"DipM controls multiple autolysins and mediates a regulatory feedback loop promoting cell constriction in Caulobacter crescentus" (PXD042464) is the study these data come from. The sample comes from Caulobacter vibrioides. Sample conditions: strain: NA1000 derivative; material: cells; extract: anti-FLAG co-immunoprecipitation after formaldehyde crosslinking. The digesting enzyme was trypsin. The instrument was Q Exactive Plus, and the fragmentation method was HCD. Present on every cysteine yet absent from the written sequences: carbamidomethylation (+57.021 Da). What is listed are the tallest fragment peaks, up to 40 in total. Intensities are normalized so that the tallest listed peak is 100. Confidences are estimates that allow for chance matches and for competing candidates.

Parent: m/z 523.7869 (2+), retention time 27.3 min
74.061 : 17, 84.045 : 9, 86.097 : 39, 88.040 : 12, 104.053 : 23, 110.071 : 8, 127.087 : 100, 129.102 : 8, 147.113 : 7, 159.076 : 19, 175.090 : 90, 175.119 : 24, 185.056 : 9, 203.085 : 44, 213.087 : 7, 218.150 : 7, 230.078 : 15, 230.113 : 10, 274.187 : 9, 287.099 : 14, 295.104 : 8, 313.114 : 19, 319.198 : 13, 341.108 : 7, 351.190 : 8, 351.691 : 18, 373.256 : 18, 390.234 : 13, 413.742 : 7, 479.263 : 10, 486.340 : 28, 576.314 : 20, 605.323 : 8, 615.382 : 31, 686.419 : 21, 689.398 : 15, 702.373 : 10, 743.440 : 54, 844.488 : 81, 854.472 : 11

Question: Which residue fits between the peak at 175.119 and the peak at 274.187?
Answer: A gap of 99.068 fits valine (V), residue mass 99.068.

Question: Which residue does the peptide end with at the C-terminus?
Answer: R = arginine.

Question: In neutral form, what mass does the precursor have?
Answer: The calculation (m/z − 1.00728) × 2 returns 1045.559 Da.

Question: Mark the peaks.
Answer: 175.119 = y1 +R, 274.187 = y2 +V, 373.256 = y3 +V, 486.340 = y4 +I, 615.382 = y5 +E, 686.419 = y6 +A, 743.440 = y7 +G, 844.488 = y8 +T, 203.085 = b2 +AM, 413.742 = y8-H2O++, 479.263 = y9-H2O++, 175.090 = a2, 159.076 = int TG, 230.113 = int TGA, 74.061 = Imm-T, 84.045 = Imm-E-H2O, 86.097 = Imm-L/I, 104.053 = Imm-M

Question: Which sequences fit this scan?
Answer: AMTGAEIVVR
How sure: secure, 99%
Another precursor seems to contribute: DNGAIWATAK (2+), giving 147.113 = y1, 218.150 = y2, 230.078 = b2, 287.099 = b3, 319.198 = y3, 390.234 = y4, 576.314 = y5, 689.398 = y6